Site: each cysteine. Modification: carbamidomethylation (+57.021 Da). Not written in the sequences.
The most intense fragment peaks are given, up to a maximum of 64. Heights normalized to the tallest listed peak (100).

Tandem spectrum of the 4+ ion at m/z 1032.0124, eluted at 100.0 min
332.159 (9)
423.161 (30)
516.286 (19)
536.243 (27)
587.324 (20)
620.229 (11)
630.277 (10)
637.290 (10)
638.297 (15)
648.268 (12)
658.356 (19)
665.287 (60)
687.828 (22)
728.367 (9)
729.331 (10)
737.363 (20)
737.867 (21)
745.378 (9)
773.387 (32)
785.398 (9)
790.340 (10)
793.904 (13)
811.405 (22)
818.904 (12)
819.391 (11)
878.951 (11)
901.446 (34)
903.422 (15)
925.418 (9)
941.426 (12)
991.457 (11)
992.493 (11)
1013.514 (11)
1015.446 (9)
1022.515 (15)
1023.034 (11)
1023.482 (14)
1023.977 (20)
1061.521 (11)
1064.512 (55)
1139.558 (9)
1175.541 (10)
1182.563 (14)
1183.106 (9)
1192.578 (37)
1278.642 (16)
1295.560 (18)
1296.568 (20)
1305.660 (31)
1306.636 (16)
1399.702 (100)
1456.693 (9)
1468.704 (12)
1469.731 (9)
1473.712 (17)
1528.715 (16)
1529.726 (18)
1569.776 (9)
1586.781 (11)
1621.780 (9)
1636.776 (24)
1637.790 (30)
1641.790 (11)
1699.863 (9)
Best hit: QVQEFLKDGDDVVIIGLFQGDGDPAYLQYQDAANNLR
Estimated confidence: highly likely
Runners-up: none
PTMs: none
Molecular formula: C183H278N48O61
Explained intensity: 46%
Bond coverage: 17 of 36
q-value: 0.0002
Protein's organism: Mus musculus
Order taken from the database: Q1-L6, K7-D11, L17-D23, P24-A25, N34-R37
Fragment ions:
internal-PAY	332.159
y4	516.286
y5	587.324
b11(2+)	638.297
y6	658.356
b12(2+)	687.828
b6-NH3	728.367
b13(2+)	737.363
b13(2+)+i	737.867
b6	745.378
y7	773.387
b14-NH3(2+)	785.398
b14(2+)	793.904
y14(2+)	818.904
b16(2+)	878.951
y8	901.446
y9	1064.512
y10-NH3	1175.541
y10	1192.578
y11	1305.660
b13-NH3	1456.693
y12	1468.704
b13	1473.712
b14-NH3	1569.776
b14	1586.781
y14	1636.776
y14+i	1637.790
b15	1699.863

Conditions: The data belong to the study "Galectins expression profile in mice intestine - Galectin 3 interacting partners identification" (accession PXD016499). Sample source (organism): Mus musculus. The study asks whether glycolipid- and galectin-driven (GL-Lect) endocytosis operates in mouse intestinal enterocytes. Galectins in jejunum enterocyte lysates were enriched with lactose beads and identified by MS. His-tagged galectin-3 bound to jejunum (versus PBS alone) was pulled down with Ni-NTA to identify its binding partners. Sample conditions: strain: C57BL/6; material: jejunum enterocytes. Digest: trypsin. Fragmented using HCD.